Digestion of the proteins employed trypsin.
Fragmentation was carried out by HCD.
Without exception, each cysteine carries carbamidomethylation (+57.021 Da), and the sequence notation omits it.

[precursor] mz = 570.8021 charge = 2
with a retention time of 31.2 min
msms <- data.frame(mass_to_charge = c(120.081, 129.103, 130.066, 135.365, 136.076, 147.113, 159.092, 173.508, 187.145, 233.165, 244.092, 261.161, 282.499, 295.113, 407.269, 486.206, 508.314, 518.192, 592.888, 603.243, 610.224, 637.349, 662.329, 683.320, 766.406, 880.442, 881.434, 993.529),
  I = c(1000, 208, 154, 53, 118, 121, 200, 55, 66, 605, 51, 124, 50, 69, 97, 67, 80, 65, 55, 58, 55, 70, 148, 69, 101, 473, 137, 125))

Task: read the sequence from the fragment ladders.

The neutral mass is 1139.590 Da for the 2+ precursor at m/z 570.8021.

From the C-terminus, the y series, with water plus one proton (19.018) as its origin:
y1 147.113: +128.095 = K
y3 407.269: +260.156 = tentatively F + L/I, order unknown
y4 508.314: +101.045 = T
y6 766.406: +258.092 = maybe E + E
y7 880.442: +114.036 = N
y8 993.529: +113.087 = L/I
The whole peptide (MH+) lies 147.07 above the last y ion, matching F

Putting the steps together: FLN<gap 258.092>T<gap 260.156>K. This is not a full sequence. Leu and Ile weigh the same, so both are written L.

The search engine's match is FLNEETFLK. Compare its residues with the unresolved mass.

- EE: calculated 258.085, observed 258.092
- FL: calculated 260.152, observed 260.156
Whole peptide: calculated 1139.586 Da, measured 1139.590.

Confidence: 99%
Annotation: 147.113 y1+; 407.269 y3+; 508.314 y4+; 766.406 y6+; 880.442 y7+; 993.529 y8+; 261.161 b2+; 129.103 y1-H2O+; 233.165 a2+; 244.092 internal NE; 120.081 F immonium